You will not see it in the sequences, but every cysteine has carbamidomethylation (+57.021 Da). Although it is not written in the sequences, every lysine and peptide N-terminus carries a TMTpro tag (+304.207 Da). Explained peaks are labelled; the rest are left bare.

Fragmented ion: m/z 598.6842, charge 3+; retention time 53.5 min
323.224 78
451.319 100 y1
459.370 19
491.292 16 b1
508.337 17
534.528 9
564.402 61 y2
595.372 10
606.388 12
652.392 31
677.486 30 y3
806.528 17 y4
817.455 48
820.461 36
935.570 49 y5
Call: WRPDEEILK
Certainty: 99%
Mods: only the fixed ones | Chemical formula: C70[13C]14H134N16[15N]4O22 | Theoretical neutral mass: 1793.0333 Da | Precursor mass error: -1.4 ppm | Intensity explained: 51% | Cleavages seen: 6 of 8 | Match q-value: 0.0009 | Taxon: Homo sapiens | Order not shown by the fragments: R2-D4

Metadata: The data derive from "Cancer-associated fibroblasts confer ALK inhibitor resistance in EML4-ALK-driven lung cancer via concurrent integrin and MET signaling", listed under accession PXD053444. The sample is from Homo sapiens. Conditions of this sample: run type: fraction series; extract: whole proteome (no phospho-enrichment); tmt channels: vehicle (DMSO) or ALK inhibitor (AL1), monoculture or coculture with fibroblasts, 4 replicates each; fraction: 15. Proteolysis: trypsin. Acquisition instrument: Q Exactive.